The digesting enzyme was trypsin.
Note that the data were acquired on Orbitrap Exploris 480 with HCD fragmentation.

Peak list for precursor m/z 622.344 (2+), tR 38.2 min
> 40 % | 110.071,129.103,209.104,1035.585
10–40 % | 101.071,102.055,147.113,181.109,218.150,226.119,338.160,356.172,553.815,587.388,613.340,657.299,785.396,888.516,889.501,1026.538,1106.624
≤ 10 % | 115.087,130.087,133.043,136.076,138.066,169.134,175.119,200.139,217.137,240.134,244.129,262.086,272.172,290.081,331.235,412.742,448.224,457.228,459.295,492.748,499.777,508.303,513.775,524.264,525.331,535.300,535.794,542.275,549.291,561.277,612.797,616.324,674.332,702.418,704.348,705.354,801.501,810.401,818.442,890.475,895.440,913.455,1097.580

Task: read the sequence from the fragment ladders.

A precursor at m/z 622.344 with charge 2+ means a neutral mass of 1242.673 Da.

Series: y; read from: C-terminus; start: water plus a proton (19.018):
y1 147.113: +128.095 = K
y2 218.150: +71.037 = A
y3 331.235: +113.085 = L/I
y4 459.295: +128.060 = Q
y5 587.388: +128.093 = K
y6 702.418: +115.030 = D
y(n) 888.516: +186.098 = maybe W, or S + V; order not shown
y(n) 1035.585: +147.069 = F
y(n) 1106.624: +71.039 = A
Last y ion to MH+: 137.06 = H

b series from the N-terminal end, starting value H+ (1.007):
b2 209.104: +208.097 = maybe A + H; order not shown
b3 356.172: +147.068 = F
b5 542.275: +186.103 = maybe S + V; order not shown
b6 657.299: +115.024 = D
b7 785.396: +128.097 = K
b8 913.455: +128.059 = Q
b9 1026.538: +113.083 = L/I
b10 1097.580: +71.042 = A
Remaining mass between the last b ion and MH+ - H2O: 128.09 = K

Sequence with mass gaps: HAF<186.103>DKQLAK. L is written for L/I.

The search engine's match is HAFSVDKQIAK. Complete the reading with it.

Gap 186.103 -> SV (186.100)
Peptide mass: 1242.672 Da (calculated).

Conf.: 99%
Fragment ions: 209.104 -> b2, 1035.585 -> y9, 110.071 -> imm H, 129.103 -> y1-H2O, 181.109 -> a2, 1106.624 -> y10, 613.340 -> prec-H2O++, 888.516 -> y8, 218.150 -> y2, 147.113 -> y1, 587.388 -> y5, 657.299 -> b6, 356.172 -> b3, 338.160 -> b3-H2O, 1026.538 -> b9, 101.071 -> imm Q, 553.815 -> y10++, 785.396 -> b7, 448.224 -> b8-H2O++, 549.291 -> b10++, 130.087 -> y1-NH3, 913.455 -> b8, 1097.580 -> b10, 331.235 -> y3, 513.775 -> b9++, 702.418 -> y6, 457.228 -> b8++, 895.440 -> b8-H2O, 244.129 -> internal-DK, 459.295 -> y4, 542.275 -> b5, 200.139 -> y2-H2O, 524.264 -> b5-H2O